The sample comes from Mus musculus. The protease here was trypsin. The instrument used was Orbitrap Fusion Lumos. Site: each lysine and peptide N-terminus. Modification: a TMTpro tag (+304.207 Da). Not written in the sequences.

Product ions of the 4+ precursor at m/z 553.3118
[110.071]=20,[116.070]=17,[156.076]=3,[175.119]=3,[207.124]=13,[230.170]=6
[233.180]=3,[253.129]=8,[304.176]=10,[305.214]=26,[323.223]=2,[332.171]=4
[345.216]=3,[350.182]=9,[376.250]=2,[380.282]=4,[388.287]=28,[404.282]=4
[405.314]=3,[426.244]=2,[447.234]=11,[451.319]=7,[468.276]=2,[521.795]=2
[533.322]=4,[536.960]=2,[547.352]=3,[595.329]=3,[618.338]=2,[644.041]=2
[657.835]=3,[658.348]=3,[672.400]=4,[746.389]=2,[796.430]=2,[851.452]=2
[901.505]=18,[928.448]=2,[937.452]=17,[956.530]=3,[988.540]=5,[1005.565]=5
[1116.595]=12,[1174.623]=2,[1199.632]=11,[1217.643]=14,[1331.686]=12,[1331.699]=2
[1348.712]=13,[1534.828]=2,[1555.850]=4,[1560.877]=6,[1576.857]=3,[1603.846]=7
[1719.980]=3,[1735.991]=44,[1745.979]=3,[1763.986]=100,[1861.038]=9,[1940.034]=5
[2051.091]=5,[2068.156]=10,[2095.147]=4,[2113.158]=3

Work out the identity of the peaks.
y1	116.070
y2	253.129
y3	350.182
y4	447.234
b1	404.282
b2	533.322
b3^2	345.216
b5	901.505
b6	988.540
b7	1116.595
b8	1217.643
b9	1331.686
b10	1763.986
b11	1861.038
b13	2095.147
y3-H2O	332.171
b3-NH3	672.400
b8-H2O	1199.632
b9-NH3^2	657.835
b10-H2O	1745.979
a10	1735.991
internal-NK	547.352
imm H	110.071
intact tag	305.214

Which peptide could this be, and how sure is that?
VERPDSQTNKPPHP - almost certain

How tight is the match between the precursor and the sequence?
With a calculated m/z of 553.3098, the error comes to +3.6 ppm.

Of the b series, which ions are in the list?
b1, b2, b3, b5, b6, b7, b8, b9, b10, b11 and b13.

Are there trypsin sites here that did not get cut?
No missed cleavages.